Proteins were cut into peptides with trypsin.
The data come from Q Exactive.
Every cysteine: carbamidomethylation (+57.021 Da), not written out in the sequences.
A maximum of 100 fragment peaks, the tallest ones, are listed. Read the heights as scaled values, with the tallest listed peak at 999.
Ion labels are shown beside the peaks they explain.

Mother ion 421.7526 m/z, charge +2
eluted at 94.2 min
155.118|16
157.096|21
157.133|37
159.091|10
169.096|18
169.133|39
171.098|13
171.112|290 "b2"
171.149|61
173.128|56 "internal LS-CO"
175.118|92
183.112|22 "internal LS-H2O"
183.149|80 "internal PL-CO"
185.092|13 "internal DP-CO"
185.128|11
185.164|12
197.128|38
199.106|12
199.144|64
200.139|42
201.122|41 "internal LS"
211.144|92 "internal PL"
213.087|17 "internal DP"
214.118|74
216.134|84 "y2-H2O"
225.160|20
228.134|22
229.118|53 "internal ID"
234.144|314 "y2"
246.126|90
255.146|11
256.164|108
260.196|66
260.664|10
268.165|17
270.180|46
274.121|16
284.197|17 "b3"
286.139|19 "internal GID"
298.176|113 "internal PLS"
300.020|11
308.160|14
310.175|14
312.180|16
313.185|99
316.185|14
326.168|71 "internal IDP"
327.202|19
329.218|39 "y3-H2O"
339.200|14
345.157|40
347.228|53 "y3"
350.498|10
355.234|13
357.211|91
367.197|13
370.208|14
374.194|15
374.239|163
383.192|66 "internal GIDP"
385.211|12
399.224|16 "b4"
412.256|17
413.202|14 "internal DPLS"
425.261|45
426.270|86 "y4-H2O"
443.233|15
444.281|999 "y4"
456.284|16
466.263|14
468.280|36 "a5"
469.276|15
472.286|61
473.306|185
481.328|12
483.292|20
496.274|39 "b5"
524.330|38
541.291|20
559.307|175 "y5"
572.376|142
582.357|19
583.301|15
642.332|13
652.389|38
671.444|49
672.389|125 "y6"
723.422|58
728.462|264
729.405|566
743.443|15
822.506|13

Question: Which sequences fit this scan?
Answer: LGIDPLSK
Probability correct: 0.99
Alternatives: none close
Probably mixed in: IGVVVNLK, charge 2, m/z 421.28; its peaks: 260.196 y2 | 270.180 b3 | 374.239 y3 | 473.306 y4 | 572.376 y5 | 582.357 b6 | 671.444 y6 | 728.462 y7